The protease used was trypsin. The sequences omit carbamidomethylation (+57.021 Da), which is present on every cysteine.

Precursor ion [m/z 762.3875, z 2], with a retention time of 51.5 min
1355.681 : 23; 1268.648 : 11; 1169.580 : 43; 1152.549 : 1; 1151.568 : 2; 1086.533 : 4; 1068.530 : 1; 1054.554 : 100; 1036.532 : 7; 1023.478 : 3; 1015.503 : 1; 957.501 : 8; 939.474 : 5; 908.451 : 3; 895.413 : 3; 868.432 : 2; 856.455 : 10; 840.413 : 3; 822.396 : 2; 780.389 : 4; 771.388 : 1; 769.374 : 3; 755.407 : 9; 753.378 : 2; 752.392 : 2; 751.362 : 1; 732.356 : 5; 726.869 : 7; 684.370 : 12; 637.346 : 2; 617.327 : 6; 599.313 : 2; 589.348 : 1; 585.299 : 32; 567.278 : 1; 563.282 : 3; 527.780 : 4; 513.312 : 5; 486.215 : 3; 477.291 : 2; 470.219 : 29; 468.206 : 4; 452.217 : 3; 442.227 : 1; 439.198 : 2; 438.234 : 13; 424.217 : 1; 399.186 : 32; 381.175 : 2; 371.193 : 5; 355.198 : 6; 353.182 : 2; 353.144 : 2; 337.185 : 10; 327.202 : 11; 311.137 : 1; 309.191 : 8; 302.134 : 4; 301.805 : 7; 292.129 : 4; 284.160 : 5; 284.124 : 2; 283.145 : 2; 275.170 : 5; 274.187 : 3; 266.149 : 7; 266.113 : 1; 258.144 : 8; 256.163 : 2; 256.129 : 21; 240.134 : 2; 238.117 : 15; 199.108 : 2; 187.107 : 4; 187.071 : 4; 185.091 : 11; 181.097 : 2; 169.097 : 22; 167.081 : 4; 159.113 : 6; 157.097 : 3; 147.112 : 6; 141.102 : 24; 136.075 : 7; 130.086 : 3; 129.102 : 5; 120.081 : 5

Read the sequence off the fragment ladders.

Converting the precursor at m/z 762.3875 (2+) to neutral mass gives 1522.760 Da.

y series, C-terminal residue first, counted from water plus a proton (19.018):
y1 147.112: +128.094 = K
y2 275.170: +128.058 = Q
y3 438.234: +163.064 = Y
y4 585.299: +147.065 = F
y5 684.370: +99.071 = V
y6 755.407: +71.037 = A
y7 856.455: +101.048 = T
y8 957.501: +101.046 = T
y9 1054.554: +97.053 = P
y10 1169.580: +115.026 = D
y11 1268.648: +99.068 = V
y12 1355.681: +87.033 = S
Delta mass, final y ion to intact peptide (MH+): 168.09 = a gap, perhaps A + P

Take a proton (1.007) as the start and read the b series from the N-terminus:
b2 169.097: +168.090 = a gap, perhaps A + P
b3 256.129: +87.032 = S
b4 355.198: +99.069 = V
b5 470.219: +115.021 = D
b6 567.278: +97.059 = P
b8 769.374: +202.096 = a gap, perhaps A + M, or T + T
b9 840.413: +71.039 = A
b10 939.474: +99.061 = V
b11 1086.533: +147.059 = F
Subtracting water and the last b ion from MH+: 419.22 = an unresolved gap

These steps get as far as <gap 168.090>SVDPTTAVFYQK, leaving the gaps open.

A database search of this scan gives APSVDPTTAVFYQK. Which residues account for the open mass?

168.090 = AP (calculated 168.090)
The peptide's calculated mass is 1522.767 Da.

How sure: 0.99
Labelled peaks: F immonium 120.081; y1-H2O 129.102; y1-NH3 130.086; Y immonium 136.075; a2 141.102; y1 147.112; internal-PS-CO 157.097; internal-SV-CO 159.113; internal-PS-H2O 167.081; b2 169.097; internal-PT-H2O 181.097; internal-PS 185.091; internal-SV 187.107; internal-PT 199.108; b3-H2O 238.117; b3 256.129; y2-NH3 258.144; internal-PSV-H2O 266.149; y2 275.170; internal-FY-CO 283.145; internal-SVD-H2O 284.124; internal-PSV 284.160; internal-YQ 292.129; internal-SVD 302.134; internal-FY 311.137; a4 327.202; b4-H2O 337.185; b4 355.198; internal-PTTA 371.193; internal-PSVD 399.186; y3 438.234; internal-FYQ 439.198; a5 442.227; b5-H2O 452.217; b5 470.219; y9^2+ 527.780; b6 567.278; y4 585.299; internal-PTTAVF 617.327; y5 684.370; y13^2+ 726.869; b8-H2O 751.362; precursor-H2O^2+ 753.378; y6 755.407; b8 769.374; b9-H2O 822.396; b9 840.413; y7 856.455; b10 939.474; y8 957.501; y9 1054.554; b11-H2O 1068.530; b11 1086.533; y10-H2O 1151.568; y10-NH3 1152.549; y10 1169.580; y11 1268.648; y12 1355.681